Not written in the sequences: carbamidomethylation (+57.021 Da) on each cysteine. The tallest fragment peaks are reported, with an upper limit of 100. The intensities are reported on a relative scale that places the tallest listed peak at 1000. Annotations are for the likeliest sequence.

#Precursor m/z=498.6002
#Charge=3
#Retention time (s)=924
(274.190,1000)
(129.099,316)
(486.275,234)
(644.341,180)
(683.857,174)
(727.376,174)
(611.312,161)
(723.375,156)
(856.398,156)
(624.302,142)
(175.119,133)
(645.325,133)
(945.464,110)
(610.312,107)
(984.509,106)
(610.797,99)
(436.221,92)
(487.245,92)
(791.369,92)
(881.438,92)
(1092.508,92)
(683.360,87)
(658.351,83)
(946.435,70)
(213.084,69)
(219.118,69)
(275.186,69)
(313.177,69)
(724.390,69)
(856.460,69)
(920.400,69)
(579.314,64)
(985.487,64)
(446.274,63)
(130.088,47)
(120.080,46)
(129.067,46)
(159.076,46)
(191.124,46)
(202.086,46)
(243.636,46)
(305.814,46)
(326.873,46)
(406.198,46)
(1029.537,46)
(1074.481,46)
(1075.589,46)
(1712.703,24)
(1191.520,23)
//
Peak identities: 274.190 y2; 486.275 y4; 644.341 y6; 175.119 y1; 984.509 y9-CH4SO; 610.797 b11^2+; 791.369 y7; 920.400 y8; 446.274 b4; 120.080 imm(F); 243.636 y4^2+
Match: KFAVKEM(ox)GTPDVR [secure]
Modified residues: oxidation on M7; Calculated mass: 1492.7708 Da; Precursor mass error: +5.3 ppm; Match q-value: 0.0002; Precursor neutral mass: 1492.779 Da; Residues the ladder does not order: K1-V4, G8-T9, P10-D11

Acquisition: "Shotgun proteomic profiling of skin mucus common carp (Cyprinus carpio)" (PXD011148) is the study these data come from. Biological source: Cyprinus carpio. Recorded for this sample: material: skin mucus; treatment: Ichthyophthirius multifiliis exposure by cohabitation; time: 1 day post-exposure; group: exposed 1 day. Digest: trypsin. The instrument used was TripleTOF 5600.